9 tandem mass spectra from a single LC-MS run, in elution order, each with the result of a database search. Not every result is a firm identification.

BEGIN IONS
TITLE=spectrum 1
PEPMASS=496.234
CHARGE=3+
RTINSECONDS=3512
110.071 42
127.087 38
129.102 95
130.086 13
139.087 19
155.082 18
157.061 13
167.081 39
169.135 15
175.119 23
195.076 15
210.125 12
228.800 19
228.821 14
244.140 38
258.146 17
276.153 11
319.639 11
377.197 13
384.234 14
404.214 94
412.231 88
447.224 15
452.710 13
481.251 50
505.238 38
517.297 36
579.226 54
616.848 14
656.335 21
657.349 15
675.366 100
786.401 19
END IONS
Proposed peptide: RSS(ph)VSSQGTIGAEK - 70%; RS(ph)SVSSQGTIGAEK - 15%
Protein: Protein transport protein sec16 (sec-16a.2, H2KZQ8); Location: 431-444
Fragment matches for the leading candidate: {"129.10": "y1-H2O", "130.09": "y1-NH3", "244.14": "b2", "258.15": "y2-H2O", "276.15": "y2", "404.21": "y4", "412.23": "b4-H3PO4", "517.30": "y5", "579.23": "b5-H2O", "657.35": "y7-H2O", "675.37": "y7", "786.40": "y8-NH3"}

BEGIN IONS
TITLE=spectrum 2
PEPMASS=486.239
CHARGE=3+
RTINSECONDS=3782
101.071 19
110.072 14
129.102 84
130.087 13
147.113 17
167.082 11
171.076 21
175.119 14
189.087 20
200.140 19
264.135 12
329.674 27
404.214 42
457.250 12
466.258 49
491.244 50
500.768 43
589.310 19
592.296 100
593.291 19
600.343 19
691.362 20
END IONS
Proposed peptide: AKS(ph)IQGTVTSGAEK - 75%; AKSIQGT(ph)VTSGAEK - 15%
Protein: Oxidation resistance protein 1 (lmd-3, H2L003); Location: 359-372
Fragment matches for the leading candidate: {"101.07": "imm. Q", "129.10": "y1-H2O", "130.09": "y1-NH3", "147.11": "y1", "171.08": "TS-H2O internal", "189.09": "TS internal", "200.14": "b2", "404.21": "y4", "491.24": "y5", "592.30": "y6", "691.36": "y7"}

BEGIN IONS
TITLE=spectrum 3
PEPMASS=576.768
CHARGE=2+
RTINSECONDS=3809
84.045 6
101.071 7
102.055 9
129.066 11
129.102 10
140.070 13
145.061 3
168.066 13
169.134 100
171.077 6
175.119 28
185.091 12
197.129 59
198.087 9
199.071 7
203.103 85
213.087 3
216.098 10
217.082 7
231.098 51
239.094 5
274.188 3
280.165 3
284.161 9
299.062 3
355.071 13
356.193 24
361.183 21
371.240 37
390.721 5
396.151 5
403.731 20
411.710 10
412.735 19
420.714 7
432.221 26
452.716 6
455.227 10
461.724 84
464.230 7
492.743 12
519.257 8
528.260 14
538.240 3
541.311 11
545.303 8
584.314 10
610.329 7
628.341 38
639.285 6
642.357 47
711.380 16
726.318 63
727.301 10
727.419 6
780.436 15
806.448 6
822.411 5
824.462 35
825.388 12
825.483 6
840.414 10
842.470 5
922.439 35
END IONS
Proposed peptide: TEPVSTS(ph)PVR - 95%
Monoisotopic mass: 1151.5224 Da; Backbone bonds with an ion: 8 of 9; Protein: C2H2-type domain-containing protein (CELE_D2030.7, P90792); Location: 176-185
Fragment matches: {"84.05": "imm. E-H2O", "102.06": "imm. E", "169.13": "PV-CO internal", "175.12": "y1", "197.13": "PV internal", "203.10": "a2", "213.09": "b2-H2O", "231.10": "b2", "274.19": "y2", "284.16": "PVS internal", "371.24": "y3", "412.74": "y8-H3PO4++", "452.72": "y8-H2O++", "461.72": "y8++", "538.24": "y4", "541.31": "y5-H3PO4", "628.34": "y6-H3PO4", "639.29": "y5", "726.32": "y6", "824.46": "y8-H3PO4", "825.39": "y7", "922.44": "y8"}

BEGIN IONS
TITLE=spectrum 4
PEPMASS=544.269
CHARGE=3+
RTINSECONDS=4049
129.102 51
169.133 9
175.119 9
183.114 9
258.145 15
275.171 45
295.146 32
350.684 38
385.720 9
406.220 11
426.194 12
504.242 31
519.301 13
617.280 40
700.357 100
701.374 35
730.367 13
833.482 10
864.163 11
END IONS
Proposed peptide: KHS(ph)AILSNPVNDQK - 90%
Monoisotopic mass: 1629.7876 Da; Backbone bonds with an ion: 5 of 13; Protein: Syntaxin-1A homolog (unc-64, O16000); Location: 59-72
Fragment matches: {"129.10": "y1-H2O", "258.15": "y2-NH3", "275.17": "y2", "350.68": "y6++", "406.22": "b4-H3PO4", "504.24": "y4", "519.30": "b5-H3PO4", "617.28": "b5", "700.36": "y6", "730.37": "b6"}

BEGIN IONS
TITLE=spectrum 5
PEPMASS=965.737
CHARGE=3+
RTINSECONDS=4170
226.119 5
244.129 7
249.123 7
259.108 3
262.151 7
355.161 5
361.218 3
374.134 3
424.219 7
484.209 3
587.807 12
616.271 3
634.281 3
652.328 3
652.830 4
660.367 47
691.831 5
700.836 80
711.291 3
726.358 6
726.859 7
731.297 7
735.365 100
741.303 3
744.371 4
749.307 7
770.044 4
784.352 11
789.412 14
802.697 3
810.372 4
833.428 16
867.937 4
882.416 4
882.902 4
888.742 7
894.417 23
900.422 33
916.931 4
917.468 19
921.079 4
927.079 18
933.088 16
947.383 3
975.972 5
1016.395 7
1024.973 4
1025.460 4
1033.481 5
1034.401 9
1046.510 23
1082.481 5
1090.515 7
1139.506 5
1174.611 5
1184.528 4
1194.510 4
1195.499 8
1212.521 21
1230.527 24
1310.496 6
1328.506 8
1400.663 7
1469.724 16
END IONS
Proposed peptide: EFDKNDSES(ph)PVPS(ph)EKEQEPTTVSR - 90%; EFDKNDS(ph)ESPVPS(ph)EKEQEPTTVSR - 5%
Monoisotopic mass: 2894.1896 Da; Backbone bonds with an ion: 12 of 23; Protein: AO13 ankyrin (unc-44, Q17343); Location: 3391-3414
Fragment matches for the leading candidate: {"244.13": "DK internal", "249.12": "a2", "259.11": "b2-H2O", "262.15": "y2", "355.16": "QEP internal", "361.22": "y3", "374.13": "b3-H2O", "587.81": "y10++", "616.27": "b5-H2O", "634.28": "b5", "652.33": "y11++", "652.83": "y11++ M+1", "660.37": "y6", "731.30": "b6-H2O", "735.37": "y13-H3PO4++", "749.31": "b6", "784.35": "y13++", "789.41": "y7", "833.43": "y15-H3PO4++", "882.42": "y15++", "916.93": "y16-H3PO4++", "917.47": "y8", "947.38": "b8-H2O", "1034.40": "b9-H3PO4", "1046.51": "y9", "1082.48": "y19-H3PO4++", "1139.51": "y20-H3PO4++", "1174.61": "y10", "1230.53": "b11-H3PO4", "1310.50": "b11-H2O", "1328.51": "b11", "1469.72": "y13-H3PO4"}

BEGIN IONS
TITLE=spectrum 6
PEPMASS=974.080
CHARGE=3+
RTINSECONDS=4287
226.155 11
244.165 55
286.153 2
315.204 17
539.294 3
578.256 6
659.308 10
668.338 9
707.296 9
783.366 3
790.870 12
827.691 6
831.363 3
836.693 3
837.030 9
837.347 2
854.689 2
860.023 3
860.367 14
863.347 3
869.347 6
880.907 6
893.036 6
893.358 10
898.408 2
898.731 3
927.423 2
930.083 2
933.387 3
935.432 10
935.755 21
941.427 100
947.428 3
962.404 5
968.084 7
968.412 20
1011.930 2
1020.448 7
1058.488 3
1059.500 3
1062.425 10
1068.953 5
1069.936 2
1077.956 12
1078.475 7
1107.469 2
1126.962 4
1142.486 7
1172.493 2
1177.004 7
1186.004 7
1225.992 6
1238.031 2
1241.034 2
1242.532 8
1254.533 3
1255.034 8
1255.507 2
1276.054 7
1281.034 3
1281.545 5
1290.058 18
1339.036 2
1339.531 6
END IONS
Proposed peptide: ERYEEPEEVRPPS(ph)GSEADDESHAPK - 95%
Monoisotopic mass: 2919.2196 Da; Backbone bonds with an ion: 13 of 24; Protein: AO13 ankyrin (unc-44, Q17343); Location: 4676-4700
Fragment matches: {"226.16": "y2-H2O", "244.17": "y2", "286.15": "b2", "315.20": "y3", "539.29": "y5", "578.26": "b4", "659.31": "b10++", "668.34": "y6", "707.30": "b5", "783.37": "y7", "790.87": "b13-H3PO4++", "880.91": "y17-H3PO4++", "898.41": "y8", "927.42": "b16-H3PO4++", "933.39": "b7", "941.43": "parent-H3PO4+++", "968.08": "parent-H2O+++", "968.41": "parent-NH3+++", "1011.93": "b17++", "1020.45": "b18-H3PO4++", "1058.49": "y20-H3PO4++", "1062.43": "b8", "1077.96": "b19-H3PO4++", "1107.47": "y20++", "1126.96": "b19++", "1142.49": "b20-H3PO4++", "1186.00": "b21-H3PO4++", "1225.99": "b21-H2O++", "1242.53": "y12", "1254.53": "b22-H3PO4++", "1255.03": "b22-H3PO4++ M+1", "1290.06": "b23-H3PO4++", "1339.04": "b23++", "1339.53": "b23++ M+1"}

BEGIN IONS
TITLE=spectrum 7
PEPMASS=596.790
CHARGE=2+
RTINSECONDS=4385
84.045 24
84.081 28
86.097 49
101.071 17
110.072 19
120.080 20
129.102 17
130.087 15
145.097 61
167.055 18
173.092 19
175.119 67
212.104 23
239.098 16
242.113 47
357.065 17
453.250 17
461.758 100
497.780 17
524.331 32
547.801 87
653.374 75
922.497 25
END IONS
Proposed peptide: TAS(ph)TVEHVIR - 90%; TAST(ph)VEHVIR - 10%
Monoisotopic mass: 1191.5649 Da; Backbone bonds with an ion: 4 of 9; Protein: MRG domain-containing protein (nhj-1, O45625); Location: 125-134
Fragment matches for the leading candidate: {"84.05": "imm. E-H2O", "86.10": "imm. L/I", "110.07": "imm. H", "145.10": "a2", "173.09": "b2", "175.12": "y1", "242.11": "b3-H3PO4", "461.76": "y8-H3PO4++", "524.33": "y4", "547.80": "parent-H3PO4++", "653.37": "y5", "922.50": "y8-H3PO4"}

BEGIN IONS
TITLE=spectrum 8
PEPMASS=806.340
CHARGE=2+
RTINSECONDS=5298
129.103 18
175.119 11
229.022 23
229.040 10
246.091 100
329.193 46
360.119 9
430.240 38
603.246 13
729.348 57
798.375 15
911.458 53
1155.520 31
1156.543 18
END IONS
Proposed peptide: MNIDEIS(ph)PSDTPGR - 99%
Monoisotopic mass: 1610.6648 Da; Backbone bonds with an ion: 6 of 13; Protein: Early ELOngation arrest (eelo-1, Q9BKQ7); Location: 156-169
Fragment matches: {"175.12": "y1", "246.09": "b2", "329.19": "y3", "430.24": "y4", "603.25": "b5", "729.35": "y7", "798.38": "y8-H3PO4", "911.46": "y9-H3PO4", "1155.52": "y11-H3PO4"}

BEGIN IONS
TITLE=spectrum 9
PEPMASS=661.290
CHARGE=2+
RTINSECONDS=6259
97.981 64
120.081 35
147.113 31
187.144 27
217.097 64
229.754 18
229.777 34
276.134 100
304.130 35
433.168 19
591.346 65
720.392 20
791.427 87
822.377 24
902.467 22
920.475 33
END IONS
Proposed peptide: SS(ph)FEAESPFLK - 60%; S(ph)SFEAESPFLK - 40%
Protein: Protein PAT1 homolog 1 (patr-1, Q20374); Location: 113-123
Fragment matches for the leading candidate: {"120.08": "imm. F", "147.11": "y1", "304.13": "b3-H3PO4", "433.17": "b4-H3PO4", "591.35": "y5", "720.39": "y6", "791.43": "y7", "902.47": "y8-H2O", "920.48": "y8"}

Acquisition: Species sampled: Caenorhabditis elegans. Digestion protease: trypsin. The instrument was Q Exactive HF, and the fragmentation method was HCD.